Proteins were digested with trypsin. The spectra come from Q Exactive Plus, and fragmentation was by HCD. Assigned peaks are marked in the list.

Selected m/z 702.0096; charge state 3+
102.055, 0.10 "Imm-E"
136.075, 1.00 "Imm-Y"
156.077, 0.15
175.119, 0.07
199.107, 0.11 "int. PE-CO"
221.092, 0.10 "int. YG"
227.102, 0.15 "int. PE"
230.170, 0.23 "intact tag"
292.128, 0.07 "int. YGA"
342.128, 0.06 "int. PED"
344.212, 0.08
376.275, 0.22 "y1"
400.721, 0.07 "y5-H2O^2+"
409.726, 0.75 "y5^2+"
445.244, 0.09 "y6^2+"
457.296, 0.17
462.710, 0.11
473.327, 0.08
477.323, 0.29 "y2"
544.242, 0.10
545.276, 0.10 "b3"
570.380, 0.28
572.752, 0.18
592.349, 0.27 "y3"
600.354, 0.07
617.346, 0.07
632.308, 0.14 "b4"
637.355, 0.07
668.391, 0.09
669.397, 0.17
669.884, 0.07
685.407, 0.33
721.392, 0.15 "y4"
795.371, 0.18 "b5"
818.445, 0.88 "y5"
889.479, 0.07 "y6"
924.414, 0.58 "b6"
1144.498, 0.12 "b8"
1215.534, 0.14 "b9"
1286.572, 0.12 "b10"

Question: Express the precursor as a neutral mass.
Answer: With 1.00728 as the proton mass, (m/z − 1.00728) × 3 = 2103.007 Da.

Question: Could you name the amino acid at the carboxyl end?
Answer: The residue is lysine (K).

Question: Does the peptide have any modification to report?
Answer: Yes. Modification entry: a TMT 6/10/11-plex tag on the N-terminus and a TMT 6/10/11-plex tag on K15.

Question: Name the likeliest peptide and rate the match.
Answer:
- [+229.1629]-AEDSYEYGAAPEDTK[+229.1629]	99%

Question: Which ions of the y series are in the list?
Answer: y1, y2, y3, y4, y5 and y6.

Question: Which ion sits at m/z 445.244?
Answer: Peak at m/z 445.244, assigned y6^2+: the last 6 residues (APEDTK), charge 2+.